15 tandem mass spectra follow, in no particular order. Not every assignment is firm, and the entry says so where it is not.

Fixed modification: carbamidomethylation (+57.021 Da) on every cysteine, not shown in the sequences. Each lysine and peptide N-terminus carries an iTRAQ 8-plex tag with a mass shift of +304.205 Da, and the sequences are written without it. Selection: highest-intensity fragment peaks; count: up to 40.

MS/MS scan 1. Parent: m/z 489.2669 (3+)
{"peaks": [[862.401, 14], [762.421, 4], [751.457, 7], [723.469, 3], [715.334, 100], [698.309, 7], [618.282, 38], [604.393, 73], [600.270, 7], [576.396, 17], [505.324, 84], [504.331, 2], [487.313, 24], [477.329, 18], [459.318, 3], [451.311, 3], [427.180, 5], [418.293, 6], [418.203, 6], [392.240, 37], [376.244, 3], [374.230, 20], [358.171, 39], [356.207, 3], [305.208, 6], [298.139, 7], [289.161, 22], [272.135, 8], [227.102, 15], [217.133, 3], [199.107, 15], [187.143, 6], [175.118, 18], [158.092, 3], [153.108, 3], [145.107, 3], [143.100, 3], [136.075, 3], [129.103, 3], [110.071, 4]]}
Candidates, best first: {"SLVFPEAENR": "99%"}
Intensity explained: 89%
Bonds covered: 8 of 9
Observed mass: 1464.779 Da
Peak annotations:
- 158.092: y1-17
- 175.118: y1
- 199.107: int PE-28
- 227.102: int PE
- 272.135: y2-17
- 289.161: y2
- 298.139: int PEA
- 305.208: cleaved tag
- 358.171: y6^2+
- 392.240: b1
- 418.203: y3
- 427.180: int PEAE
- 477.329: a2
- 487.313: b2-18
- 505.324: b2
- 576.396: a3
- 600.270: y5-18
- 604.393: b3
- 618.282: y5
- 698.309: y6-17
- 715.334: y6
- 723.469: a4
- 751.457: b4
- 862.401: y7

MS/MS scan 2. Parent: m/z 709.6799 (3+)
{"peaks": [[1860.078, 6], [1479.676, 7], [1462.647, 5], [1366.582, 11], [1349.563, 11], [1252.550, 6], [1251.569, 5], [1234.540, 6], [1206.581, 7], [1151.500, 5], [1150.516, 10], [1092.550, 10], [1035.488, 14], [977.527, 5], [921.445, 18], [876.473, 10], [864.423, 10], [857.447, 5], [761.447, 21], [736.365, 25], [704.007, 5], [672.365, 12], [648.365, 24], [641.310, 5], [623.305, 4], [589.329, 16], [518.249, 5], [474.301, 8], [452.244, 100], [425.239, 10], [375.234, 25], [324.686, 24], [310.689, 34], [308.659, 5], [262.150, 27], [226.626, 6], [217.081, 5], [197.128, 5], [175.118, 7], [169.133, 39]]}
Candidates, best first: {"M(+15.99)PVIDTDNGQM(+15.99)DVISR": "99%"}
Intensity explained: 85%
Bonds covered: 14 of 15
Observed mass: 2126.018 Da
Peak annotations:
- 169.133: int PV-28
- 175.118: y1
- 197.128: int PV
- 217.081: int DT
- 262.150: y2
- 375.234: y3
- 425.239: int PVID
- 452.244: b1
- 474.301: y4
- 518.249: y9^2+
- 589.329: y5
- 641.310: int PVIDTD
- 648.365: b3
- 672.365: y6-64
- 704.007: precursor-17^3+
- 736.365: y6
- 761.447: b4
- 857.447: y8-64
- 864.423: y7
- 876.473: b5
- 921.445: y8
- 977.527: b6
- 1035.488: y9
- 1092.550: b7
- 1150.516: y10
- 1151.500: y10 isotope
- 1206.581: b8
- 1234.540: y11-17
- 1251.569: y11
- 1349.563: y12-17
- 1366.582: y12
- 1462.647: y13-17
- 1479.676: y13

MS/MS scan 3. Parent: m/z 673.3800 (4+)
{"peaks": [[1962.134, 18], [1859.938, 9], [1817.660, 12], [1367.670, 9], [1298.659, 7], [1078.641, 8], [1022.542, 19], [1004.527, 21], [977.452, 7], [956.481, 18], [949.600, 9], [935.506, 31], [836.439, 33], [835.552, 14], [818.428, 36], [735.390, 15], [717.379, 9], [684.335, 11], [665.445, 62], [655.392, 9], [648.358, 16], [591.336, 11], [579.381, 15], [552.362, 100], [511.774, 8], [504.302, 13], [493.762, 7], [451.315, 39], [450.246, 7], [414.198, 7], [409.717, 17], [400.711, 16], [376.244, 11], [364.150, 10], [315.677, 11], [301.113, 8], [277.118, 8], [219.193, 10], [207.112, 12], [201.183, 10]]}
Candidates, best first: {"AQSGSTVSFESLLENGLITK selected as M+1": "99%"}
Intensity explained: 71%
Bonds covered: 15 of 19
Observed mass: 2689.491 Da (M+1 peak)
Peak annotations:
- 277.118: int FE
- 301.113: int ENG
- 364.150: int SFE
- 376.244: b1
- 414.198: int LENG
- 451.315: y1
- 504.302: b2
- 552.362: y2
- 591.336: b3
- 648.358: b4
- 665.445: y3
- 717.379: b5-18
- 735.390: b5
- 818.428: b6-18
- 835.552: y5
- 836.439: b6
- 935.506: b7
- 949.600: y6
- 1004.527: b8-18
- 1022.542: b8
- 1078.641: y7
- 1298.659: b10
- 1367.670: b11-18

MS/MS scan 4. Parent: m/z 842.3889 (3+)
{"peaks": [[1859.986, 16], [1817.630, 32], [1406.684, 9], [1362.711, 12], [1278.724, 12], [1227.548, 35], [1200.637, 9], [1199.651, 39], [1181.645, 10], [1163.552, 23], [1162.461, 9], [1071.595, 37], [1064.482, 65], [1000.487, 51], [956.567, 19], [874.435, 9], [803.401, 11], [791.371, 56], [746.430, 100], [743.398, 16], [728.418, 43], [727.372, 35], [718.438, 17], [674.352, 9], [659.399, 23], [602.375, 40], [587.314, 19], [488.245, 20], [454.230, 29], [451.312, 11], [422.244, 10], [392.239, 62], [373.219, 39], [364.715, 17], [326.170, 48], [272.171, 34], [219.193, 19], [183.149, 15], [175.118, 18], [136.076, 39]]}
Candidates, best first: {"SPLGSPLDQYGS(+79.97)FGM(+15.99)VDTPR selected as M+1": "95%"}
Intensity explained: 78%
Bonds covered: 14 of 19
Observed mass: 2524.145 Da (M+1 peak)
Peak annotations:
- 136.076: Imm-Y
- 175.118: y1
- 272.171: y2
- 326.170: int PLD
- 373.219: y3
- 392.239: b1
- 454.230: int PLDQ
- 488.245: y4
- 587.314: y5
- 602.375: b3
- 659.399: b4
- 718.438: a5
- 727.372: y7-64
- 728.418: b5-18
- 746.430: b5
- 791.371: y7
- 874.435: y8-64
- 956.567: b7
- 1064.482: y10-98
- 1071.595: b8
- 1162.461: y10
- 1181.645: b9-18
- 1199.651: b9
- 1200.637: b9 isotope
- 1227.548: y11-98
- 1362.711: b10

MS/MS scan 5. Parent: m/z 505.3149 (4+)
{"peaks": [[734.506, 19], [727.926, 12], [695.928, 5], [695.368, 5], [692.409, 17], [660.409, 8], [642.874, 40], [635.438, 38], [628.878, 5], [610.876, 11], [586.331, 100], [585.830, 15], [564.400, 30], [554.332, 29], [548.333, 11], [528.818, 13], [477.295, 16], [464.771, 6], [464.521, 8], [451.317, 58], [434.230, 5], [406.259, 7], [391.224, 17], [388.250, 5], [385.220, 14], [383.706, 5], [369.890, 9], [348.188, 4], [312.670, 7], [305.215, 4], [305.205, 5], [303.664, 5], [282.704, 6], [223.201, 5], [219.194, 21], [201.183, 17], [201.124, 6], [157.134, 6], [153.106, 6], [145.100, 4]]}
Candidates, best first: {"TAM(+15.99)KDIVALK": "99%"}
Intensity explained: 62%
Bonds covered: 8 of 9
Observed mass: 2017.230 Da
Peak annotations:
- 282.704: y2^2+
- 305.215: cleaved tag
- 406.259: b1
- 451.317: y1
- 477.295: b2
- 528.818: b4^2+
- 548.333: int KD
- 564.400: y2
- 586.331: b5^2+
- 635.438: y3
- 642.874: b6^2+
- 692.409: b7^2+
- 695.368: int M(+15.99)KD
- 727.926: b8^2+
- 734.506: y4

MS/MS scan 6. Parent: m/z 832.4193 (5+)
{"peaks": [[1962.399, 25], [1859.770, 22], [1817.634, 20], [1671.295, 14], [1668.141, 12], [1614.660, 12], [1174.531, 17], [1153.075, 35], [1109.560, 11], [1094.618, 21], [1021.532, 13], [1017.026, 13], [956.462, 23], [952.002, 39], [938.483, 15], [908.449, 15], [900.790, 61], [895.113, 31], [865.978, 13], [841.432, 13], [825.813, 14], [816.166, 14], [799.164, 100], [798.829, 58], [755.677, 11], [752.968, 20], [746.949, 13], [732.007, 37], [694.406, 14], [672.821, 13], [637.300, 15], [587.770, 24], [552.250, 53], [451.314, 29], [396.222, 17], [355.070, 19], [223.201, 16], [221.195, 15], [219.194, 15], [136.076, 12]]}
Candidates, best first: none found
Observed mass: 4157.060 Da

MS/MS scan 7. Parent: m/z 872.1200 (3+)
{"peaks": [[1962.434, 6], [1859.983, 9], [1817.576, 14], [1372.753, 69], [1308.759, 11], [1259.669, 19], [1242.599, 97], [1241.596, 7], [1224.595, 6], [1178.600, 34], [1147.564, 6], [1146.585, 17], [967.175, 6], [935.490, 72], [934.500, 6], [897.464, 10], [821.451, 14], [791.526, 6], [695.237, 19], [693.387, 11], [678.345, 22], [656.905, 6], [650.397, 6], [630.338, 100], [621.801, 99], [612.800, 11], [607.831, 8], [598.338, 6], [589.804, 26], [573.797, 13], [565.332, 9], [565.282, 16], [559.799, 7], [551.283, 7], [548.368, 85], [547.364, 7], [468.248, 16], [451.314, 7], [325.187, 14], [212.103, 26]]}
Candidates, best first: {"M(+15.99)IQQNPNLLPTM(+15.99)M(+15.99)SDPK": "90%", "M(+15.99)IQQNPNLLP(+15.99)TMM(+15.99)SDPK": "5%"}
The doubt is over which residue is modified.
Intensity explained: 73%
Bonds covered: 10 of 16
Observed mass: 2613.338 Da
Peak annotations under the best match:
- 212.103: int NP
- 325.187: int PNL
- 451.314: y1
- 548.368: y2
- 565.332: b2
- 589.804: y8-64^2+
- 612.800: y8-18^2+
- 621.801: y8^2+
- 678.345: y9^2+
- 693.387: b3
- 695.237: int PTM(+15.99)M(+15.99)SD
- 821.451: b4
- 897.464: y5
- 935.490: b5
- 1146.585: b7
- 1178.600: y8-64
- 1224.595: y8-18
- 1242.599: y8
- 1259.669: b8
- 1308.759: b9-64
- 1372.753: b9

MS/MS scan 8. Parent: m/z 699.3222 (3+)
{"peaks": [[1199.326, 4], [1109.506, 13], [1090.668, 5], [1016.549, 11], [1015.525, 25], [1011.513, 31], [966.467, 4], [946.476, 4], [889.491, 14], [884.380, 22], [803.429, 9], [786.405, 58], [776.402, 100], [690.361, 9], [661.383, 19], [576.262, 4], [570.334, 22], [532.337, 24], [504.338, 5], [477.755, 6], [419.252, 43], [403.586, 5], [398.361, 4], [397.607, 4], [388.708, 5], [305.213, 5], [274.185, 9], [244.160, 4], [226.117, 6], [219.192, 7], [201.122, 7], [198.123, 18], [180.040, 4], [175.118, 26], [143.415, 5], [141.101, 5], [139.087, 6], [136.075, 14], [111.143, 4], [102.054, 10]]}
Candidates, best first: {"NLEDIGS(+79.97)VSENS(+79.97)LVR": "98%"}
Intensity explained: 68%
Bonds covered: 8 of 14
Observed mass: 2094.945 Da
Peak annotations:
- 102.054: Imm-E
- 175.118: y1
- 274.185: y2
- 305.213: cleaved tag
- 419.252: b1
- 504.338: a2
- 532.337: b2
- 570.334: y5-98
- 661.383: b3
- 776.402: b4
- 786.405: y7-98
- 884.380: y7
- 889.491: b5
- 1015.525: b7-98
- 1109.506: y10-98

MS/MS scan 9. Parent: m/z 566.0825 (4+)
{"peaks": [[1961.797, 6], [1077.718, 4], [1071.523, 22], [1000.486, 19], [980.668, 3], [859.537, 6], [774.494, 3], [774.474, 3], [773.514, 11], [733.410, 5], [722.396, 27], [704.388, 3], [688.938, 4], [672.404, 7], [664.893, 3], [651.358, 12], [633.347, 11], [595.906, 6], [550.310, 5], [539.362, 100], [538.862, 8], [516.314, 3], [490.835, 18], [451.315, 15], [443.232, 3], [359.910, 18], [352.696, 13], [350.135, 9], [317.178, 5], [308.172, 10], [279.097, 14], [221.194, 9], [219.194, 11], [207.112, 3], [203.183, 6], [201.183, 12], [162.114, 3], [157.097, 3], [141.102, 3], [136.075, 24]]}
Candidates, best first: {"GSTTAYDALPPKK": "99%"}
Intensity explained: 70%
Bonds covered: 9 of 12
Observed mass: 2260.301 Da
Peak annotations:
- 136.075: Imm-Y
- 279.097: int YD
- 350.135: int AYD
- 359.910: y4^3+
- 451.315: y1
- 490.835: y3^2+
- 539.362: y4^2+
- 550.310: b3
- 595.906: y5^2+
- 633.347: b4-18
- 651.358: b4
- 688.938: y7^2+
- 704.388: b5-18
- 722.396: b5
- 980.668: y3
- 1000.486: b7
- 1071.523: b8
- 1077.718: y4

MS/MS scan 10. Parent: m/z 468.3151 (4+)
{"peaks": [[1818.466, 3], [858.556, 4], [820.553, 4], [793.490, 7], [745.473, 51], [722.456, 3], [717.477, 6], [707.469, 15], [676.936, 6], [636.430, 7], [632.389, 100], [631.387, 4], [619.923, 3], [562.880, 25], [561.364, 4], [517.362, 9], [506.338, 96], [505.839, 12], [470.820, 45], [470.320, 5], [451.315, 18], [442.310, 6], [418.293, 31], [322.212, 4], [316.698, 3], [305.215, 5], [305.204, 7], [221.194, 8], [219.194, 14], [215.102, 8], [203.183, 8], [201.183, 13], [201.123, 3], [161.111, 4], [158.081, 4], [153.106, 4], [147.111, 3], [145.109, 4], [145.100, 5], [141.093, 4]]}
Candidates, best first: {"IVDLIAGKK selected as M+1": "99%"}
Intensity explained: 73%
Bonds covered: 8 of 8
Observed mass: 1869.231 Da (M+1 peak)
Peak annotations:
- 215.102: int VD
- 305.215: cleaved tag
- 418.293: b1
- 442.310: y2^2+
- 451.315: y1
- 470.820: y3^2+
- 506.338: y4^2+
- 517.362: b2
- 561.364: int AGK
- 562.880: y5^2+
- 632.389: b3
- 676.936: y7^2+
- 717.477: a4
- 745.473: b4
- 858.556: b5

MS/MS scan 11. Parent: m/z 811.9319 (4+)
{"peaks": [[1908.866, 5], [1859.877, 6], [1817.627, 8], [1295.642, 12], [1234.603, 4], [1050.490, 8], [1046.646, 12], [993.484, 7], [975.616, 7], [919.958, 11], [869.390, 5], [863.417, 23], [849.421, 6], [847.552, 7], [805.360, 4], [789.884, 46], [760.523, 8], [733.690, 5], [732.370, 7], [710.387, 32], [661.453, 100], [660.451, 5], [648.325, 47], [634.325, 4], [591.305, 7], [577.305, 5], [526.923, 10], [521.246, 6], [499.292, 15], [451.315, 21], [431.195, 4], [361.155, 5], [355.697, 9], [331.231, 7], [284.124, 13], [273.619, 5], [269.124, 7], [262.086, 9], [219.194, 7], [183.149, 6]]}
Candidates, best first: unassigned
Observed mass: 3243.698 Da

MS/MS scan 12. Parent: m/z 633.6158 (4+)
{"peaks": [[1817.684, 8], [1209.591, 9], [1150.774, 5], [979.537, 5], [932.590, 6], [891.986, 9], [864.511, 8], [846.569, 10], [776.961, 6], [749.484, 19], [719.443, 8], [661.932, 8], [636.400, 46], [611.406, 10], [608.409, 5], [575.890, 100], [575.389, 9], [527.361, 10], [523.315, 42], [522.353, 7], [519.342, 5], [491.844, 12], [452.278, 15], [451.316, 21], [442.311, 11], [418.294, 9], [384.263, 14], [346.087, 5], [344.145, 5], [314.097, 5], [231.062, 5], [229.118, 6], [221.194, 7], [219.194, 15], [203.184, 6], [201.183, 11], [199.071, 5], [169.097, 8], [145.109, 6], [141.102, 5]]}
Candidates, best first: {"FAILDDDDTAPAVKK": "99%"}
Intensity explained: 78%
Bonds covered: 14 of 14
Observed mass: 2530.434 Da
Peak annotations:
- 141.102: int AP-28
- 169.097: int AP
- 229.118: int LD
- 231.062: int DD
- 344.145: int LDD
- 346.087: int DDD
- 384.263: y5^3+
- 442.311: y2^2+
- 451.316: y1
- 452.278: b1
- 491.844: y3^2+
- 523.315: b2
- 527.361: y4^2+
- 575.890: y5^2+
- 608.409: a3
- 611.406: y6^2+
- 636.400: b3
- 661.932: y7^2+
- 719.443: y8^2+
- 749.484: b4
- 776.961: y9^2+
- 864.511: b5
- 891.986: y11^2+
- 979.537: b6
- 1150.774: y5
- 1209.591: b8

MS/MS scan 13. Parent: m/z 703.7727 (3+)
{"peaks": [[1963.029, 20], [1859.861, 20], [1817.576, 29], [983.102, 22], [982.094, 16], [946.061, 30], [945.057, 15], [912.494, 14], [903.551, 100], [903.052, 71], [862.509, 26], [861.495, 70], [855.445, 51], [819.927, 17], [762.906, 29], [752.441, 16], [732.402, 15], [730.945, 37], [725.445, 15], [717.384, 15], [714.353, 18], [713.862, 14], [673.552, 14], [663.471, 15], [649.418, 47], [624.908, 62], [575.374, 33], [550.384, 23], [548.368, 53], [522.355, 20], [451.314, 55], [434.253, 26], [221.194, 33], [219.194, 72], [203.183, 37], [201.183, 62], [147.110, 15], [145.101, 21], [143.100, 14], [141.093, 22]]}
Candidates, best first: {"EILGKVPDTPK": "99%"}
Intensity explained: 33%
Bonds covered: 7 of 10
Observed mass: 2108.296 Da
Peak annotations:
- 434.253: b1
- 451.314: y1
- 548.368: y2
- 575.374: b5^2+
- 624.908: b6^2+
- 649.418: y3
- 725.445: y8^2+
- 730.945: b8^2+
- 861.495: y5
- 862.509: y5 isotope

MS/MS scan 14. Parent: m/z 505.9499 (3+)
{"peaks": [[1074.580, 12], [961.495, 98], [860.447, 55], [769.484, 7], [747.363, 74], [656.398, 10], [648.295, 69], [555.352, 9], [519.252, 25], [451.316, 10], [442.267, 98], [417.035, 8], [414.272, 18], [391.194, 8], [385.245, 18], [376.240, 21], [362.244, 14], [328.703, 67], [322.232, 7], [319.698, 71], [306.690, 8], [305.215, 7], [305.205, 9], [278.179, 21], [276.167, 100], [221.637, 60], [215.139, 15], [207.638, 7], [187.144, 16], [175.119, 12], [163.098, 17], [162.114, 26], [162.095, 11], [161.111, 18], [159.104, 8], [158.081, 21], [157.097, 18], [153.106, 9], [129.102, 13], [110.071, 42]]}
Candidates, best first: {"HITLVEQDTR": "99%"}
Intensity explained: 82%
Bonds covered: 9 of 9
Observed mass: 1514.828 Da
Peak annotations:
- 110.071: Imm-H
- 175.119: y1
- 187.144: int IT-28
- 215.139: int IT
- 221.637: b1^2+
- 276.167: y2
- 278.179: b2^2+
- 305.215: cleaved tag
- 319.698: b3-18^2+
- 328.703: b3^2+
- 376.240: b4-18^2+
- 385.245: b4^2+
- 391.194: y3
- 414.272: a1
- 442.267: b1
- 519.252: y4
- 555.352: b2
- 648.295: y5
- 656.398: b3
- 747.363: y6
- 769.484: b4
- 860.447: y7
- 961.495: y8
- 1074.580: y9

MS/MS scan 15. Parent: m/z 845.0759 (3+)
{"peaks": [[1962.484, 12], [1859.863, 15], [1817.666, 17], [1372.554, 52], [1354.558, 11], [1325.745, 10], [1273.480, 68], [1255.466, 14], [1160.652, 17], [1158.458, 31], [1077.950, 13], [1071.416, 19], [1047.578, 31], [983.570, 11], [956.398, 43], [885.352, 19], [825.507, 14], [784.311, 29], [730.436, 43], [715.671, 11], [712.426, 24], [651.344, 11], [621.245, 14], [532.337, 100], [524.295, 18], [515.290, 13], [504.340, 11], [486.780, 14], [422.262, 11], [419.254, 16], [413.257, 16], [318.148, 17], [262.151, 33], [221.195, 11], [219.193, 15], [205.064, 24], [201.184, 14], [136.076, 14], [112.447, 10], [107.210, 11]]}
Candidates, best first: {"GGIPTIM(+15.99)GLVDSDATYDEDSR selected as M+1": "99%"}
Intensity explained: 75%
Bonds covered: 13 of 20
Observed mass: 2532.206 Da (M+1 peak)
Peak annotations:
- 136.076: Imm-Y
- 205.064: int M(+15.99)G
- 262.151: y2
- 318.148: int IM(+15.99)G
- 419.254: b2
- 504.340: a3
- 532.337: b3
- 621.245: y5
- 712.426: b5-18
- 730.436: b5
- 784.311: y6
- 825.507: b6-18
- 885.352: y7
- 956.398: y8
- 983.570: b8-64
- 1047.578: b8
- 1071.416: y9
- 1158.458: y10
- 1160.652: b9
- 1255.466: y11-18
- 1273.480: y11
- 1354.558: y12-18
- 1372.554: y12

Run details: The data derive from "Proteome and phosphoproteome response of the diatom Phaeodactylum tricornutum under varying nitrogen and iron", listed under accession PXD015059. The material is from Phaeodactylum tricornutum. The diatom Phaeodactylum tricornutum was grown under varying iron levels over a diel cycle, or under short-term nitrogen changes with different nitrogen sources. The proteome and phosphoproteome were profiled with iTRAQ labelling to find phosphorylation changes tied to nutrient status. Acquisition was done on LTQ Orbitrap Velos.